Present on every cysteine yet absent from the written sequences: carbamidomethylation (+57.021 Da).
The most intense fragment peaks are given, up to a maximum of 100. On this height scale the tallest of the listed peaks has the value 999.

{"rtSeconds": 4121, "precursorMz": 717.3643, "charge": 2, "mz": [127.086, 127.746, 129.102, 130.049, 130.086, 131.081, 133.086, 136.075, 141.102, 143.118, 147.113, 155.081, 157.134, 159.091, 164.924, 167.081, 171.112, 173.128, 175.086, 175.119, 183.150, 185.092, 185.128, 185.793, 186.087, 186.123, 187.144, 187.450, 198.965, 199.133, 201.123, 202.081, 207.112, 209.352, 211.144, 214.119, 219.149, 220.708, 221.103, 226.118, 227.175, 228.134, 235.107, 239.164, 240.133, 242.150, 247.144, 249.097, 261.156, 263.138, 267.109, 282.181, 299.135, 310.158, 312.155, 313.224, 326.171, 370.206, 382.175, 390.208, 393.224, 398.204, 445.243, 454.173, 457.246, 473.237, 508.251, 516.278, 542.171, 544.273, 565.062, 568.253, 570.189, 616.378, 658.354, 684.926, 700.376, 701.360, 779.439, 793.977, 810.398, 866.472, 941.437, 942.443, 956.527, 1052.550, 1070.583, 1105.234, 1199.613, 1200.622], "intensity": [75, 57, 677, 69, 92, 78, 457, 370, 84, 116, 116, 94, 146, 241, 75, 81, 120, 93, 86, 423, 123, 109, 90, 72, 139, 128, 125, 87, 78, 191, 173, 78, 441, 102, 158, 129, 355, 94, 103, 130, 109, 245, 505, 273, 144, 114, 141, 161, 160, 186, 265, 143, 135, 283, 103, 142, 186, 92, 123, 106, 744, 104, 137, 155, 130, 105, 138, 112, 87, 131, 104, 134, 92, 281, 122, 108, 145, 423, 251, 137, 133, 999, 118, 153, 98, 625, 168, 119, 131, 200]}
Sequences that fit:
* SFFWSYILQSR [very strong]
Mods: none
Formula: C70H96N16O17
Precursor mass error: +0.1 ppm
Bonds covered: 7 of 10
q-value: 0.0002
Neutral mass: 1432.714 Da
Residues whose order the peaks leave open: S1-F2, Q9-S10
Ions assigned: 136.08 = imm(Y) | 159.09 = imm(W) | 175.12 = y1 | 207.11 = a2 | 235.11 = b2 | 382.18 = b3 | 390.21 = y3 | 568.25 = b4 | 616.38 = y5 | 779.44 = y6 | 866.47 = y7 | 1052.55 = y8 | 1199.61 = y9

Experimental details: Sample from Drosophila melanogaster. Experimental condition: material: ovary; extract: streptavidin-enriched biotinylated peptides. The peptides result from digestion with trypsin. Note that the data were acquired on Orbitrap Eclipse with HCD fragmentation.